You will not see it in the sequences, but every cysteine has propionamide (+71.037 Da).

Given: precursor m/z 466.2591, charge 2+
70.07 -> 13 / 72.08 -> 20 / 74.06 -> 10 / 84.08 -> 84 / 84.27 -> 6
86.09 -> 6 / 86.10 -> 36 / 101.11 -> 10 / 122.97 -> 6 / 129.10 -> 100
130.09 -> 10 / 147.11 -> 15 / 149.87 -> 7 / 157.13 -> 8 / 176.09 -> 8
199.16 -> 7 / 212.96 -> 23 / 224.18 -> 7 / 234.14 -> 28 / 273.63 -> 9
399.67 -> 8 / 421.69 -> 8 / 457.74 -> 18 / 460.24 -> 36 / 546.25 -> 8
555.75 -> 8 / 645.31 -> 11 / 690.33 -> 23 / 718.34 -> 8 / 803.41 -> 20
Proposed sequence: KLTEPESK (99%)
Modified residues: none
Calculated monoisotopic mass: 930.5022 Da
Error: +1.5 ppm
Matched intensity: 73%
Bond coverage: 5 of 7
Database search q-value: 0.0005
From protein: Cell surface glycoprotein MUC18 (MCAM, E1BHQ9)
Order not shown by the fragments: T3-E4, P5-E6
Marked peaks: 70.07 is P immonium; 74.06 is T immonium; 84.08 is K-NH3 immonium; 86.10 is L/I immonium; 101.11 is a1+; 129.10 is y1-H2O+; 130.09 is y1-NH3+; 147.11 is y1+; 224.18 is b2-H2O+; 234.14 is y2+; 457.74 is prec-NH3++; 460.24 is y4+; 690.33 is y6+; 803.41 is y7+

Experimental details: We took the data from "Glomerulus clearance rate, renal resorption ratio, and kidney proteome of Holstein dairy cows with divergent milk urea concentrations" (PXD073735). The sample material stems from Bos taurus. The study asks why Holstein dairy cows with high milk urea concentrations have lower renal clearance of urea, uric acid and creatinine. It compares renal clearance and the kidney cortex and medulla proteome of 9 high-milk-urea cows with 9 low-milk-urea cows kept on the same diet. Recorded for this sample: strain: German Holstein; material: kidney cortex and medulla; medium: total mixed ration, 15% crude protein. Proteins were cut into peptides with trypsin. Instrument for these spectra: Q Exactive HF.